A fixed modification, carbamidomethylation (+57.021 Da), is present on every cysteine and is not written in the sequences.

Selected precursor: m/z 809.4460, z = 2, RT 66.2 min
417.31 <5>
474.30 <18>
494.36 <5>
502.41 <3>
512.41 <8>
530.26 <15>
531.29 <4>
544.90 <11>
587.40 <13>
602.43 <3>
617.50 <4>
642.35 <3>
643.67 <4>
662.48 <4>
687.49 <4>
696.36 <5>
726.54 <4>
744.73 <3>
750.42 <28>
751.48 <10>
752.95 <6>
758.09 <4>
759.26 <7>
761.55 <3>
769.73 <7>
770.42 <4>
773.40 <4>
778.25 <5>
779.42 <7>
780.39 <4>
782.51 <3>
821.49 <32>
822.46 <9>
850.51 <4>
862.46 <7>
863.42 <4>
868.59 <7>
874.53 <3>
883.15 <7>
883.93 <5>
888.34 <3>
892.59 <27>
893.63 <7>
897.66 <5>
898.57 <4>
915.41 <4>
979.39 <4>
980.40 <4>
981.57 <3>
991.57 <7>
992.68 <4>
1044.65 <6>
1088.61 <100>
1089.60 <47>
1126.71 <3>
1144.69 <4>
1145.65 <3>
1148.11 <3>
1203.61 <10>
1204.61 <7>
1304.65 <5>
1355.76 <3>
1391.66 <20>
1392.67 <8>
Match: ILSTDPVAAYLGLER (0.99)
PTMs: none
Chemical formula: C73H120N18O23
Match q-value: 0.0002
Source protein: DNA-directed RNA polymerase II/III subunit (TCDM_14229, V5BRU4)
Position in protein: 182-196
Precursor neutral mass: 1616.877 Da
Order not shown by the fragments: L13-R15
Labelled peaks: 417.31 (y3), 474.30 (y4), 512.41 (b5-H2O), 530.26 (b5), 531.29 (b5 13C), 544.90 (y10 2+), 587.40 (y5), 602.43 (y11 2+), 696.36 (y13 2+), 726.54 (b7), 750.42 (y6), 751.48 (y6 13C), 752.95 (y14 2+), 779.42 (b8-H2O), 780.39 (b8-H2O 13C), 821.49 (y7), 822.46 (y7 13C), 850.51 (b9-H2O), 868.59 (b9), 874.53 (y8-H2O), 892.59 (y8), 893.63 (y8 13C), 991.57 (y9), 992.68 (y9 13C), 1088.61 (y10), 1089.60 (y10 13C), 1126.71 (b11-H2O), 1144.69 (b11), 1145.65 (b11 13C), 1203.61 (y11), 1204.61 (y11 13C), 1304.65 (y12), 1391.66 (y13), 1392.67 (y13 13C)

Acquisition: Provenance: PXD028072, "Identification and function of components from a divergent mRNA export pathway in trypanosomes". The sample was sourced from Trypanosoma cruzi Dm28c. Sample conditions: strain: Dm28c; genotype: wild type. Protease: trypsin. For these measurements the instrument was LTQ Orbitrap XL ETD. Fragment m/z values are accurate only to about 0.5.